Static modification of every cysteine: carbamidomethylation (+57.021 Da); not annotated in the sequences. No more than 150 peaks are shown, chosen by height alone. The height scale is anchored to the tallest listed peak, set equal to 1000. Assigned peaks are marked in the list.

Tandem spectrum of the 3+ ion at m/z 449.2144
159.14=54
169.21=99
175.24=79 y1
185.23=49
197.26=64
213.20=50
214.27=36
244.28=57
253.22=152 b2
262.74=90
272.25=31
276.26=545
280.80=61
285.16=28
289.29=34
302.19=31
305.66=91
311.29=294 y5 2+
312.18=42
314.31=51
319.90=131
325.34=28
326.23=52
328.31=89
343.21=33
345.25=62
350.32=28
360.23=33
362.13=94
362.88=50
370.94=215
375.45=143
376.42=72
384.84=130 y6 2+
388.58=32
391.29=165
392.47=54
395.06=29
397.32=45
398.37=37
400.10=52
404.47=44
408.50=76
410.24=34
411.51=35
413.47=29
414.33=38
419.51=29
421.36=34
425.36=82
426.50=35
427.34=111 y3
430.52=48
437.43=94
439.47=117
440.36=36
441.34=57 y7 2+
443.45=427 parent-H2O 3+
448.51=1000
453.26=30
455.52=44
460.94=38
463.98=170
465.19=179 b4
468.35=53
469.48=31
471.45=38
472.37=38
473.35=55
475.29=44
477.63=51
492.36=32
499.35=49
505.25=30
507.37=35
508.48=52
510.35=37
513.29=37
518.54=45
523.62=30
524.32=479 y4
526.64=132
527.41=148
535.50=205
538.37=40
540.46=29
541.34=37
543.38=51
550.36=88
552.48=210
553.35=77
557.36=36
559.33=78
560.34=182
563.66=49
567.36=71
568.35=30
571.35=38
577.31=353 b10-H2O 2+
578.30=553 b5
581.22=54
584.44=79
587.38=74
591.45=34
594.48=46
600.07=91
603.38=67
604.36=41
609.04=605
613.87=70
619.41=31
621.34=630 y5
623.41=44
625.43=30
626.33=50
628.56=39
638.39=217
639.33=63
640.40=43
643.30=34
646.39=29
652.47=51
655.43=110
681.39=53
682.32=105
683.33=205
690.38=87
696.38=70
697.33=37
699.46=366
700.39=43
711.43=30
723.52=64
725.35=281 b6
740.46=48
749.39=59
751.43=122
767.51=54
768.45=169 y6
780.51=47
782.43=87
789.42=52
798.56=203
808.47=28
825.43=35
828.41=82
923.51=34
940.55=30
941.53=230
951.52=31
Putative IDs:
1. HDPDLFPPHDR [secure]
Mods: none
Elemental formula: C60H84N18O18
Explained intensity: 26%
Cleavages seen: 7 of 10
Precursor neutral mass: 1344.621 Da

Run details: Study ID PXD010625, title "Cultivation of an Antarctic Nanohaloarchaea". Conditions of this sample: run type: fraction series; organism: Candidatus Nanohaloarchaeum antarcticus with Halorubrum lacusprofundi (enrichment co-culture); material: cells (whole cell protein extract); extract: SDS-PAGE gel slice, in-gel trypsin digest; fraction: gel slice below 52 kDa. enzyme=trypsin. Instrument used: Orbitrap Fusion Lumos. MS2 resolution: low (0.5 m/z tolerance).